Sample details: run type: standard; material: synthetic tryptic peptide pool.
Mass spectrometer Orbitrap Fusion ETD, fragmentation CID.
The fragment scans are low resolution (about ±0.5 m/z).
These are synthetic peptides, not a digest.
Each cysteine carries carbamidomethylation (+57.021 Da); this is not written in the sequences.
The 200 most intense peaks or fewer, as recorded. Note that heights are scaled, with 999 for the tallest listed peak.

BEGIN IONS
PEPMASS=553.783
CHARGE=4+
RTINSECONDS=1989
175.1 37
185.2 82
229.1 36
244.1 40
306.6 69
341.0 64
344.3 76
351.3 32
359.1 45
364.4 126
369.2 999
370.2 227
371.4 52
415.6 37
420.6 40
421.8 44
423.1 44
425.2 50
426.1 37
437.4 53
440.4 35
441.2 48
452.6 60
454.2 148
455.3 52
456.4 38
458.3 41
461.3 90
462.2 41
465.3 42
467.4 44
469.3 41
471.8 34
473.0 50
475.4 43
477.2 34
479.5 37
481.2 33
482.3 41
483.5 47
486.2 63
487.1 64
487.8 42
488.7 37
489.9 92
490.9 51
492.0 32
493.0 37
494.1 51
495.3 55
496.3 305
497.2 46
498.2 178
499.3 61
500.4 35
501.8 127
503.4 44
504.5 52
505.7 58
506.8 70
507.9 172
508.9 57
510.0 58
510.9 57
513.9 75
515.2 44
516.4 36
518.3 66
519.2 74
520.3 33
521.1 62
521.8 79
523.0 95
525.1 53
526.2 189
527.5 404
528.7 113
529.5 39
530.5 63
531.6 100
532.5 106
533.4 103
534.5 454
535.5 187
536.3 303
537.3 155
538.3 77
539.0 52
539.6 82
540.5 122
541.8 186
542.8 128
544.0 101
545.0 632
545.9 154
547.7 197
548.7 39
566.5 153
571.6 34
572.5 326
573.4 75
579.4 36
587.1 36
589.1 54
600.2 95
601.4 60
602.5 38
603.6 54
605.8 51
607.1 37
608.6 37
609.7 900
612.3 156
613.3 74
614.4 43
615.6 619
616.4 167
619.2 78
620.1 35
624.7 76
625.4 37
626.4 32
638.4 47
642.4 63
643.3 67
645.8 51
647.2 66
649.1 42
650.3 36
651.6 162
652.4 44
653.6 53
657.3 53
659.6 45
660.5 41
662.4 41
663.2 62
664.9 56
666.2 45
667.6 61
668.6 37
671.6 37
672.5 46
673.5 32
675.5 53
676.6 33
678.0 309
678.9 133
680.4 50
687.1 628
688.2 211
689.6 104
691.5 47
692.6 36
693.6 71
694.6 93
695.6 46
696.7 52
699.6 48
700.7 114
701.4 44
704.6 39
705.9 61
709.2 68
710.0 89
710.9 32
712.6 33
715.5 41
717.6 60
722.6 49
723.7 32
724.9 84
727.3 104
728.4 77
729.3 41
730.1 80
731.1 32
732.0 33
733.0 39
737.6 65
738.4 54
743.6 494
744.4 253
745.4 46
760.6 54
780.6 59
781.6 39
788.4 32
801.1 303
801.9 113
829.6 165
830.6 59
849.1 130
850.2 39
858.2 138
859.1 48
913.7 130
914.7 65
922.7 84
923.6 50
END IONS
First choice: EQQNHHTLVLTALDGGEPPR (confident, 99%)
PTMs: none; Calculated mass: 2211.1032 Da; Explained intensity: 31%; Bonds covered: 9 of 19; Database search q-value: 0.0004; Observed mass: 2211.103 Da; Order not shown by the fragments: E1-H5, H6-T11
Annotated peaks:
175.1: y1
369.2: y3
498.2: y4
612.3: y6
727.3: y7
364.4: y7²⁺
526.2: y15³⁺
651.6: b11²⁺
687.1: b12²⁺
743.6: b13²⁺
496.3: b13³⁺
801.1: b14²⁺
534.5: b14³⁺
829.6: b15²⁺
572.5: b16³⁺
922.7: b17²⁺
615.6: b17³⁺
678.0: b12-H2O²⁺
858.2: b16²⁺ or b7-NH3
370.2: y3 13C
499.3: y4 13C
613.3: y6 13C